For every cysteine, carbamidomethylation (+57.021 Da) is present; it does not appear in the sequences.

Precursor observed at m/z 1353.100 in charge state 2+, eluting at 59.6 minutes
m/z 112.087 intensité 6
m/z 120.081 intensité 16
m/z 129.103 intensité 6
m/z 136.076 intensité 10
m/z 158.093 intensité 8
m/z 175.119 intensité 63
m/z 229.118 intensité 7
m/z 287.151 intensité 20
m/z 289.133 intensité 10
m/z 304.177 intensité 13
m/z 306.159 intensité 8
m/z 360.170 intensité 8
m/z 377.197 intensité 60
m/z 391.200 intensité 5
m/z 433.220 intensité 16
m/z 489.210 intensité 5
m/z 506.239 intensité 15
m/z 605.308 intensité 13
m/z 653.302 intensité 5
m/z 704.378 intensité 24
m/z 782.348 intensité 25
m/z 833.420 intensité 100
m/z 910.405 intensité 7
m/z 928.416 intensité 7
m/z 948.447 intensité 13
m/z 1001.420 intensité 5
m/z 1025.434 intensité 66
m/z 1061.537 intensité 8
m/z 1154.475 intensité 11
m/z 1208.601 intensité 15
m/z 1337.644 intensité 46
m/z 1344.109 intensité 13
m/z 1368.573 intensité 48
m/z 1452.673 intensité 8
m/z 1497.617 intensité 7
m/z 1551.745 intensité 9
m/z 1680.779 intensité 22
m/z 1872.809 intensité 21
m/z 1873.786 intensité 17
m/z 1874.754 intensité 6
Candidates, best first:
* FREGYEQDEVDEFLDEVVEAMR (prob. 0.99)
Backbone bonds with an ion: 19 of 21
Measured neutral mass: 2704.185 Da
Fragment annotation: 175.12: y1, 306.16: y2, 377.20: y3, 506.24: y4, 605.31: y5, 704.38: y6, 833.42: y7, 948.45: y8, 1061.54: y9, 1208.60: y10, 1337.64: y11, 1452.67: y12, 1551.75: y13, 1680.78: y14, 304.18: b2, 433.22: b3, 653.30: b5, 782.35: b6, 910.41: b7, 1025.43: b8, 1154.48: b9, 1368.57: b11, 1497.62: b12, 1872.81: b15, 1001.42: b16²⁺, 158.09: y1-NH3, 289.13: y2-NH3, 360.17: y3-NH3, 489.21: y4-NH3, 287.15: b2-NH3, 1344.11: precursor-H2O²⁺, 229.12: int EV, 112.09: imm(R-NH3), 120.08: imm(F), 136.08: imm(Y)

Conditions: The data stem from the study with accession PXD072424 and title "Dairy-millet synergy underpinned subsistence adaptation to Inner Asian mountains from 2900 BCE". Conditions of this sample: organism: Homo sapiens; material: dental calculus; extract: EDTA demineralization, FASP tryptic digest. Proteolysis: trypsin. Instrument = Q Exactive HF.